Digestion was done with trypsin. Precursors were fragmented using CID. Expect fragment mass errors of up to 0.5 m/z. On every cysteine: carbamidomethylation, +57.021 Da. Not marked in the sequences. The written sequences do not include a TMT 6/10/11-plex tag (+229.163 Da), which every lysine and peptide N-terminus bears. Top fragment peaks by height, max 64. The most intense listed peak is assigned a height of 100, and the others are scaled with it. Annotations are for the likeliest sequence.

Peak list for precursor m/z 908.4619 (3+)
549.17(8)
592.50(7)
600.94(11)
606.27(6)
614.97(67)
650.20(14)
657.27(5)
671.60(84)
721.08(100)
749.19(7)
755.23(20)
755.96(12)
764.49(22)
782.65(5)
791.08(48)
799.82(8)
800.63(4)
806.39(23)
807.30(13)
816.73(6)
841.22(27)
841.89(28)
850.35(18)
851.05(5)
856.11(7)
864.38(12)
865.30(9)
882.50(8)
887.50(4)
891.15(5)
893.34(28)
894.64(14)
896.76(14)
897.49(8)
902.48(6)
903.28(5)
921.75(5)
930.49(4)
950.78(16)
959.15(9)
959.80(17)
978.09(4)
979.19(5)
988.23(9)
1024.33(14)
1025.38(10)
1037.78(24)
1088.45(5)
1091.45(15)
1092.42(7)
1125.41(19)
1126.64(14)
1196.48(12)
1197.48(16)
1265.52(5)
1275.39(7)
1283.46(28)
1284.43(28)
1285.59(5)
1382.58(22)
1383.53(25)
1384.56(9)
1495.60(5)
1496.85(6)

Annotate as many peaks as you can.
ion	m/z
y_4	549.17
y_5 +T	650.20
y_7 +GV	806.39
y_8 +S	893.34
y_9 +M	1024.33
y_10 +T	1125.41
y_11 +A	1196.48
y_12 +S	1283.46
y_13 +V	1382.58
y_14 +L	1495.60
y_15++ +H	816.73
y_17++ +LN	930.49
y_22++	1197.48
b_6	864.38
b_8 +LN	1091.45
b_9++ +H	614.97
b_10++ +L	671.60
b_11++ +V	721.08
b_12++ +S	764.49
b_13++ +A	799.82
b_14++ +T	850.35
b_16++ +MS	959.80
b_18++ +GV	1037.78
y_12-H2O	1265.52
b_13-H2O++	791.08
y_18++ or b_17++	988.23
parent-H2O+++	902.48
y_7 13C	807.30
b_6 13C	865.30
y_9 13C	1025.38
b_8 13C	1092.42

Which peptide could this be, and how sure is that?
TPTYGDLNHLVSATMSGVTTCLR
Match confidence: 0.98

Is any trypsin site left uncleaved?
Count: 0.

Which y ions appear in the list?
y4, y5, y7, y8, y9, y10, y11, y12, y13, y14, y15, y17 and y22.

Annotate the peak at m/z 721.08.
m/z 721.08 is labelled b_11++, which refers to the first 11 residues (TPTYGDLNHLV), charge 2+.

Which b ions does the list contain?
b6, b8, b9, b10, b11, b12, b13, b14, b16 and b18.